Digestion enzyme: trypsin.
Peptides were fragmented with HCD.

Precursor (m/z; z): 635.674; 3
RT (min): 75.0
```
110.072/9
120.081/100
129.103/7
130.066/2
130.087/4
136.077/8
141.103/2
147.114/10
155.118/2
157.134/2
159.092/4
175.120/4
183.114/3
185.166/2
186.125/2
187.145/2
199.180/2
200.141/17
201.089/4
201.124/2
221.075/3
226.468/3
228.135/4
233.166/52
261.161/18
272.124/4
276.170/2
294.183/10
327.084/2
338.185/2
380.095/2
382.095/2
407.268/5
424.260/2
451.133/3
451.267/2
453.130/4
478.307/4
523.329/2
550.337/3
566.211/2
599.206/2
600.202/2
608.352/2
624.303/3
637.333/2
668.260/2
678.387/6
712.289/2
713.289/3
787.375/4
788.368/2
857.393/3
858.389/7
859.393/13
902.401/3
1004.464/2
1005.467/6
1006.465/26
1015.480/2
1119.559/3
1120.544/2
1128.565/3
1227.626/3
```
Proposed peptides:
* NVLSLHILLDYFDNTK [90%]
PTMs: none; Chemical formula: C88H137N21O26; Matched intensity: 37%; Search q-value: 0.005; Stretches of unproven order: N1-I7, D10-Y11, F12-T15
Fragment annotation:
```
110.072/9 "imm(H)"
120.081/100 "imm(F)"
129.103/7 "y1-H2O"
130.066/2 "?"
130.087/4 "y1-NH3"
136.077/8 "imm(Y)"
141.103/2 "?"
147.114/10 "y1"
155.118/2 "?"
157.134/2 "?"
159.092/4 "?"
175.120/4 "?"
183.114/3 "?"
185.166/2 "?"
186.125/2 "a2"
187.145/2 "?"
199.180/2 "?"
200.141/17 "?"
201.089/4 "?"
201.124/2 "?"
221.075/3 "?"
226.468/3 "?"
228.135/4 "?"
233.166/52 "?"
261.161/18 "?"
272.124/4 "?"
276.170/2 "?"
294.183/10 "?"
327.084/2 "?"
338.185/2 "internal-SLH"
380.095/2 "?"
382.095/2 "?"
407.268/5 "?"
424.260/2 "?"
451.133/3 "?"
451.267/2 "internal-LSLH"
453.130/4 "?"
478.307/4 "?"
523.329/2 "?"
550.337/3 "?"
566.211/2 "?"
599.206/2 "?"
600.202/2 "?"
608.352/2 "?"
624.303/3 "y5"
637.333/2 "?"
668.260/2 "?"
678.387/6 "?"
712.289/2 "?"
713.289/3 "?"
787.375/4 "?"
788.368/2 "?"
857.393/3 "?"
858.389/7 "?"
859.393/13 "?"
902.401/3 "y7"
1004.464/2 "?"
1005.467/6 "?"
1006.465/26 "?"
1015.480/2 "y8"
1119.559/3 "?"
1120.544/2 "?"
1128.565/3 "y9"
1227.626/3 "?"
```